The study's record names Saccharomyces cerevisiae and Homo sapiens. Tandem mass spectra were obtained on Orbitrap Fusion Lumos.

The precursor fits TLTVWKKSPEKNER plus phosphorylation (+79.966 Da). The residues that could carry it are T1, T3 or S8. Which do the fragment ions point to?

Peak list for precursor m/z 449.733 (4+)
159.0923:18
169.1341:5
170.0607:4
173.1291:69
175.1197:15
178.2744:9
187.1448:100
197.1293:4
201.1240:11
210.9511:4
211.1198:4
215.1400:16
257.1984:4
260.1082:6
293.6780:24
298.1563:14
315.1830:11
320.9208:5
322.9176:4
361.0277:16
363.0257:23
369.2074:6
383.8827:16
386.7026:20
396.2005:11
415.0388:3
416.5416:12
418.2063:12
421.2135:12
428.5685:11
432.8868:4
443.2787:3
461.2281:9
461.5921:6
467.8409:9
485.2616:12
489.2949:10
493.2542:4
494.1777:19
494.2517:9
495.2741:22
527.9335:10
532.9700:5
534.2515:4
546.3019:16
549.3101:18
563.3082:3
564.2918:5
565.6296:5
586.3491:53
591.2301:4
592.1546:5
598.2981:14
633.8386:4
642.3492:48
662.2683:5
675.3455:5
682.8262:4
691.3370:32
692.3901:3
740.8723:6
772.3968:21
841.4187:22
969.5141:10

Fits S8, not T3: y10+++ at 461.2281, y9++ at 598.2981 and y10++ at 691.3370. The signal assigned to b2 at 215.1400, y9++ at 598.2981 and y10++ at 691.3370 is compatible with S8 and not with T1. Answer: S8 (TLTVWKKS[Phospho]PEKNER).

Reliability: confident, 99%
Annotation: 175.1197 is y1 | 418.2063 is y3 | 546.3019 is y4 | 675.3455 is y5 | 772.3968 is y6 | 386.7026 is y6++ | 534.2515 is y8++ | 598.2981 is y9++ | 691.3370 is y10++ | 461.2281 is y10+++ | 740.8723 is y11++ | 494.2517 is y11+++ | 527.9335 is y12+++ | 396.2005 is y12++++ | 565.6296 is y13+++ | 215.1400 is b2 | 841.4187 is y7-H3PO4 | 421.2135 is y7-H3PO4++ | 969.5141 is y8-H3PO4 | 485.2616 is y8-H3PO4++ | 549.3101 is y9-H3PO4++ | 642.3492 is y10-H3PO4++ | 682.8262 is y10-NH3++ | 197.1293 is b2-H2O | 187.1448 is a2 | 173.1291 is int. TV-CO | 201.1240 is int. TV | 257.1984 is int. KK | 315.1830 is int. WK | 443.2787 is int. WKK | 159.0923 is immonium W